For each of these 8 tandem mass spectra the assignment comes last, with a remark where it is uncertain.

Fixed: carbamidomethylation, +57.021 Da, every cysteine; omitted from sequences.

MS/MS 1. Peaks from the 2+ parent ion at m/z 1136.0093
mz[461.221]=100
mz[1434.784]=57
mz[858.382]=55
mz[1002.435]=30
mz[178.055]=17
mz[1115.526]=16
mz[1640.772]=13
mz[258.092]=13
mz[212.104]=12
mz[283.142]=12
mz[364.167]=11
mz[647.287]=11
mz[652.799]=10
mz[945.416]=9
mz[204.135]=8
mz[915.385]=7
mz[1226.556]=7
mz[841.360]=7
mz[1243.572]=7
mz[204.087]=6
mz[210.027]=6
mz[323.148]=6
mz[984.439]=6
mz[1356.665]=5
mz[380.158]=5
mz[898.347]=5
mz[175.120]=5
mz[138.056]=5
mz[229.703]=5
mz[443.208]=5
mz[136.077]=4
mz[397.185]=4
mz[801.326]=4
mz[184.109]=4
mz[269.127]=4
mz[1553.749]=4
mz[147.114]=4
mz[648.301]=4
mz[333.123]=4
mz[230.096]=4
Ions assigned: 147.114 = y1 +K; 204.135 = y2 +G; 364.167 = y3 +C; 461.221 = y4 +P; 647.287 = y6 +GE; 858.382 = y8 +PN; 945.416 = y9 +S; 1002.435 = y10 +G; 1115.526 = y11 +L; 1243.572 = y12 +Q; 1356.665 = y13 +L; 212.104 = b2 +NP; 269.127 = b3 +G; 397.185 = b4 +Q; 443.208 = y4-H2O; 841.360 = y8-NH3; 1226.556 = y12-NH3; 380.158 = b4-NH3; 898.347 = b8-NH3; 184.109 = a2; 230.096 = PC-CO internal; 258.092 = PC internal; 283.142 = PGQ internal
Assignment: NPGQTCEQLQLGSPNGEPCGK (confidence 99%)
Backbone bonds with an ion: 14 of 20; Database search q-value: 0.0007; Protein: Integrin alpha-4 (ITGA4, P13612); Order not fixed by the main ion series: N1-P2, T5-Q8, P14-N15, G16-E17

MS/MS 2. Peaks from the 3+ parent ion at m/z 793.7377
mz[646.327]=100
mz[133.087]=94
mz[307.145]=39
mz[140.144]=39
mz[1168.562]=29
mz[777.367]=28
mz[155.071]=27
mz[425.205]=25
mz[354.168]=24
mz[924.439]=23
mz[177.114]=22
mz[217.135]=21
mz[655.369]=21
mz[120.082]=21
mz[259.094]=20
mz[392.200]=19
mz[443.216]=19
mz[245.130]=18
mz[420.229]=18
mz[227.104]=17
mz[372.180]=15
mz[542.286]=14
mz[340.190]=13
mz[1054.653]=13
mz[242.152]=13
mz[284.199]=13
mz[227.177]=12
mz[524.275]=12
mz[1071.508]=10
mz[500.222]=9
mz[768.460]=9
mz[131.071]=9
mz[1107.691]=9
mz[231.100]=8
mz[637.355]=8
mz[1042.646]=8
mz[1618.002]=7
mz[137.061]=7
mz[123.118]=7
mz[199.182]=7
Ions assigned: 307.145 = y2 +CK; 420.229 = y3 +I; 646.327 = y5 +PE; 777.367 = y6 +M; 924.439 = y7 +F; 1071.508 = y8 +F; 1168.562 = y9 +P; 259.094 = b2 +EE; 372.180 = b3 +L; 443.216 = b4 +A; 542.286 = b5 +V; 655.369 = b6 +L; 768.460 = b7 +L; 354.168 = b3-H2O; 425.205 = b4-H2O; 524.275 = b5-H2O; 637.355 = b6-H2O; 231.100 = a2; 199.182 = LL-CO internal; 217.135 = PF-CO internal; 227.104 = PE internal; 227.177 = LL internal; 242.152 = LQ internal; 245.130 = PF internal; 284.199 = LAV internal; 340.190 = PEI internal; 392.200 = PFF internal; 500.222 = PEIC internal; 120.082 = Imm-F
Assignment: EELAVLLLQSDPFFMPEICK (confidence 99%)
Backbone bonds with an ion: 13 of 19; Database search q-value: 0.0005; Protein: Zinc finger CCCH-type antiviral protein 1 (ZC3HAV1, Q7Z2W4); Order not fixed by the main ion series: L8-D11, P16-E17, C19-K20

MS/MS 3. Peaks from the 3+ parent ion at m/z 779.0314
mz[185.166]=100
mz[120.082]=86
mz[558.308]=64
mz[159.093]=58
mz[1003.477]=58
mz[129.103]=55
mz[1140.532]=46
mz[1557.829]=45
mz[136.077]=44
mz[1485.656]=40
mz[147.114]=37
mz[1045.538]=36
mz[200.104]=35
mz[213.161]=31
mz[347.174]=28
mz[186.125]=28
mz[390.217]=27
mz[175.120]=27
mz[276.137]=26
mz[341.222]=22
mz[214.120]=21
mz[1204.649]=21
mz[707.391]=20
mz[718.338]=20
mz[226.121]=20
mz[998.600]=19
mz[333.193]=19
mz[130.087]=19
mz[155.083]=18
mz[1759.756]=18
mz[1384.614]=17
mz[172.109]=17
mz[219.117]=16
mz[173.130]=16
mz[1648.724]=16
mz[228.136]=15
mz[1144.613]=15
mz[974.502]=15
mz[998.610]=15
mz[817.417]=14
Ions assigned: 175.120 = y1 +R; 558.308 = b5; 718.338 = b6 +C; 817.417 = b7 +V; 1759.756 = y15-H2O; 120.082 = Imm-F
Assignment: GLQMKCVFCHKTGATSGCHR (confidence 60%)

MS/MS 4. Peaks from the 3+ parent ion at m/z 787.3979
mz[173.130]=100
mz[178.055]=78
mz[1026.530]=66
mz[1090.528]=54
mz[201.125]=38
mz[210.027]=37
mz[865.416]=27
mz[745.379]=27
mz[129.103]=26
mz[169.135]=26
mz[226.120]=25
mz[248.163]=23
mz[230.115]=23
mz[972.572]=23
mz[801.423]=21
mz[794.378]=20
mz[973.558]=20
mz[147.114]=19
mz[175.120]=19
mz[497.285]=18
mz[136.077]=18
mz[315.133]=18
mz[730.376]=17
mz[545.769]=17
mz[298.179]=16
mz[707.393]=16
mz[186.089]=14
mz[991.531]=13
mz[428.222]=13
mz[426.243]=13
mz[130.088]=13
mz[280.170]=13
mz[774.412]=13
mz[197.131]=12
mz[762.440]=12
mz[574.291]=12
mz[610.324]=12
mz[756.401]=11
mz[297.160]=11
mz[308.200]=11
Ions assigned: 147.114 = y1 +K; 248.163 = y2 +T; 794.378 = y7; 865.416 = y8 +A; 1090.528 = y10 +PQ; 545.769 = y10(2+); 745.379 = y14(2+); 201.125 = b2 +TV; 774.412 = b8; 129.103 = y1-H2O; 130.088 = y1-NH3; 730.376 = y7-CH4SO; 801.423 = y8-CH4SO; 1026.530 = y10-CH4SO; 428.222 = b5-H2O; 756.401 = b8-H2O; 173.130 = a2; 280.170 = PVT-H2O internal; 297.160 = QAP internal; 298.179 = PVT internal
Assignment: TVTSGSIQPVTQAPQAGQM(ox)VDTK (confidence 90%)
Backbone bonds with an ion: 8 of 22; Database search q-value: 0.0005; Protein: Rab11 family-interacting protein 5 (RAB11FIP5, Q9BXF6); Order not fixed by the main ion series: T1-V2, T3-Q8, V10-A13, P14-Q15, G17-D21

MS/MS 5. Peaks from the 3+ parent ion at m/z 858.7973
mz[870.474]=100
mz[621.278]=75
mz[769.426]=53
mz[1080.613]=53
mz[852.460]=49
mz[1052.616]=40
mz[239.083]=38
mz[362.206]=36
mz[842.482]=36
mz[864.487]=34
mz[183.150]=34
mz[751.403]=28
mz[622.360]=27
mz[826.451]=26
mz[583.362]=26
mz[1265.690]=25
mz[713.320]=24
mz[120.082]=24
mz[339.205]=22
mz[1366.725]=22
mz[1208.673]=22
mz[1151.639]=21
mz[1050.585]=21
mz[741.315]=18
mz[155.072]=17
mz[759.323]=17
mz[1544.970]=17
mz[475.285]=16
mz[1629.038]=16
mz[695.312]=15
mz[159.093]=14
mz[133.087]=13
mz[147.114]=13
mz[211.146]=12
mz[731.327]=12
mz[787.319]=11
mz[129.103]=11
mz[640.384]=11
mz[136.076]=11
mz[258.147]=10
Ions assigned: 147.114 = y1 +K; 362.206 = y3 +SQ; 475.285 = y4 +L; 622.360 = y5 +F; 751.403 = y6 +E; 864.487 = y7 +L; 1050.585 = y9 +SV; 1151.639 = y10 +T; 1366.725 = y13 +GSA; 583.362 = b5; 640.384 = b6 +G; 769.426 = b7 +E; 870.474 = b8 +T; 1080.613 = b10 +PI; 1208.673 = b11 +Q; 1265.690 = b12 +G; 129.103 = y1-H2O; 258.147 = y2-NH3; 852.460 = b8-H2O; 842.482 = a8; 1052.616 = a10; 183.150 = PI-CO internal; 211.146 = PI internal; 339.205 = PIQ internal; 120.082 = Imm-F
Assignment: RAELLGETPIQGSATSVLEFLSQK (confidence 99%)
Backbone bonds with an ion: 15 of 23; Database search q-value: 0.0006; Protein: G patch domain-containing protein 1 (GPATCH1, Q9BRR8); Order not fixed by the main ion series: R1-L5, P9-I10, S13-A14, S16-V17, S22-Q23

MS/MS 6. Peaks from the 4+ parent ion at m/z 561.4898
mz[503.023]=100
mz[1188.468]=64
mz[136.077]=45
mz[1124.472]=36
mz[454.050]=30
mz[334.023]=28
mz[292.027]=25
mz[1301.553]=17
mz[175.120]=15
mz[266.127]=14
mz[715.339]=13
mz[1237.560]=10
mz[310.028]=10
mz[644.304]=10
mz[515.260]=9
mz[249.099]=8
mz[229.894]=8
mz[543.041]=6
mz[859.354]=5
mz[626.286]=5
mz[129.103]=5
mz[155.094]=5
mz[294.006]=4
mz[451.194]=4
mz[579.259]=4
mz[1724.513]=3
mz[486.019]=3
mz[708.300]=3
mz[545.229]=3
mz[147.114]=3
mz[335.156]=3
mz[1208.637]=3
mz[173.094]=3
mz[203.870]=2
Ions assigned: 175.120 = y1 +R; 579.259 = y4 +QM(ox)E; 708.300 = y5 +E; 266.127 = b2 +HQ; 1188.468 = b9; 1301.553 = b10 +L; 515.260 = y4-CH4SO; 644.304 = y5-CH4SO; 715.339 = y6-CH4SO; 249.099 = b2-NH3; 1124.472 = b9-CH4SO; 1237.560 = b10-CH4SO; 136.077 = Imm-Y
Assignment: HQHM(ox)HDRDDLYAEQM(ox)ER (confidence 90%)
Backbone bonds with an ion: 6 of 16; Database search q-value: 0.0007; Protein: FACT complex subunit SPT16 (SUPT16H, Q9Y5B9); Order not fixed by the main ion series: H1-Q2, H3-D9, Y11-A12, Q14-E16

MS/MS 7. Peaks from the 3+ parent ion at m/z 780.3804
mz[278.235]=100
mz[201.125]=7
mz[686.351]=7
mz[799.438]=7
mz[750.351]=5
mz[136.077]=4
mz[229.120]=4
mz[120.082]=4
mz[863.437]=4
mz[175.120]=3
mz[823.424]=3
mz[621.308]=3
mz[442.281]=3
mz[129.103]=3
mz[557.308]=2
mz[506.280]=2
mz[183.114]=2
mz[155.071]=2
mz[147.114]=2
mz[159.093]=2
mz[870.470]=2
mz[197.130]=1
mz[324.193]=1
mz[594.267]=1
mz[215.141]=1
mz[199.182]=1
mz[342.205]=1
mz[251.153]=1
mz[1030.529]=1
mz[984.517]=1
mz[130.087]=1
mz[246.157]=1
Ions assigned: 175.120 = y1 +R; 246.157 = y2 +A; 506.280 = y4 +LM(ox); 621.308 = y5 +D; 750.351 = y6 +E; 863.437 = y7 +L; 229.120 = b2 +EV; 342.205 = b3 +L; 442.281 = y4-CH4SO; 557.308 = y5-CH4SO; 686.351 = y6-CH4SO; 799.438 = y7-CH4SO; 870.470 = y8-CH4SO; 984.517 = y9-CH4SO; 324.193 = b3-H2O; 201.125 = a2
Assignment: EVLLLHNNDQDNALEDLM(ox)AR (confidence 90%)
Backbone bonds with an ion: 8 of 19; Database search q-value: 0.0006; Protein: Ubiquitin-associated protein 1 (UBAP1, Q9NZ09); Order not fixed by the main ion series: E1-V2, L4-A13, L17-M18

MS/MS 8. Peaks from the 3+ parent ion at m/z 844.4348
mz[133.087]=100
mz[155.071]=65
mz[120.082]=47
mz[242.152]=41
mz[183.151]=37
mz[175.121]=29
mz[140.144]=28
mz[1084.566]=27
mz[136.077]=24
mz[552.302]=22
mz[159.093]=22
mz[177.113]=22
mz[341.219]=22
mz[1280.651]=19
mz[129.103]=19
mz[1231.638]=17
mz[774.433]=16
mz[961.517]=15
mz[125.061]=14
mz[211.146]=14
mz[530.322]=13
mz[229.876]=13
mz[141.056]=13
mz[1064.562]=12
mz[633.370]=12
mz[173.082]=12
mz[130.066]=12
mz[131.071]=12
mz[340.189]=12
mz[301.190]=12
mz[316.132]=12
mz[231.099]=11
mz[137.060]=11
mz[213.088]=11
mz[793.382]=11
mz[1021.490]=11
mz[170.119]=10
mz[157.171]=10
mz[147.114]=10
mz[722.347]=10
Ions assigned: 147.114 = y1 +K; 722.347 = y6; 793.382 = y7 +A; 1021.490 = y9 +EV; 1231.638 = y11 +PI; 242.152 = b2 +IQ; 341.219 = b3 +V; 129.103 = y1-H2O
Assignment: IQVISQSSTELNPIEVAIDEMSK (confidence 90%)
Backbone bonds with an ion: 7 of 22; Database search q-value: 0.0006; Protein: Dedicator of cytokinesis protein 10 (DOCK10, Q96BY6); Order not fixed by the main ion series: I1-Q2, I4-N12, P13-I14, E15-V16, I18-S22

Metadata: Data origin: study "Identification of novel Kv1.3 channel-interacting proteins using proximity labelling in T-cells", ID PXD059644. Biological source: Homo sapiens. Proteins were subjected to digestion with trypsin. Measured on Q Exactive. Note that fragments of known charge are reported as if singly charged.